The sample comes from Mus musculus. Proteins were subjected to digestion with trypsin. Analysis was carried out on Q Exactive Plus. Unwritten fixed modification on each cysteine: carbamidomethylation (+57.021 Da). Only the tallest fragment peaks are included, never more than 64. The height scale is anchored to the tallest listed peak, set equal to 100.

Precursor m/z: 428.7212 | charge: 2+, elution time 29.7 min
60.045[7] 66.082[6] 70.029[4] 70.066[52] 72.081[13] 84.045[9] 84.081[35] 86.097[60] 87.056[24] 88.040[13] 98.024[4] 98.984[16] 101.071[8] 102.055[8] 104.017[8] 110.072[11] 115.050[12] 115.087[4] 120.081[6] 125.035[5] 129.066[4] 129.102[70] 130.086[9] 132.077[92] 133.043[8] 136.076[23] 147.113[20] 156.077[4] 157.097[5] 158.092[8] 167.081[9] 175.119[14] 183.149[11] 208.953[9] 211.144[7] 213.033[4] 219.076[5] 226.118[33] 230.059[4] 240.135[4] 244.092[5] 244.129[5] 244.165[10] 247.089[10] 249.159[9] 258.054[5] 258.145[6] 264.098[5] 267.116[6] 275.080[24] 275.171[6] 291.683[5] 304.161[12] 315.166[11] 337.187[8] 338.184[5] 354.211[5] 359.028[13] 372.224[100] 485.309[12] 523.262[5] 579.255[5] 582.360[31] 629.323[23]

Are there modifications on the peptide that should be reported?
No, none.

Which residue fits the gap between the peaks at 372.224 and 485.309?
Observed difference: 113.085. Matching residue: leucine or isoleucine (L/I). Residue mass: 113.084.

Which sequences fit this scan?
NCPLPQK - 99%

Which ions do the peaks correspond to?
70.066 immonium P, 84.045 immonium Q-NH3, 84.081 immonium K-NH3, 86.097 immonium L/I, 87.056 a1, 101.071 immonium Q, 129.102 y1-H2O, 130.086 y1-NH3, 133.043 immonium C(cam), 147.113 y1, 258.054 b2-NH3, 258.145 y2-NH3, 275.080 b2, 275.171 y2, 291.683 y5(2+), 354.211 y3-H2O, 372.224 y3, 485.309 y4, 582.360 y5

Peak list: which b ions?
b2.

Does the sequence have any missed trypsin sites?
No site was missed.

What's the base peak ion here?
m/z 372.224, ion y3, the last 3 residues (PQK), charge 1+.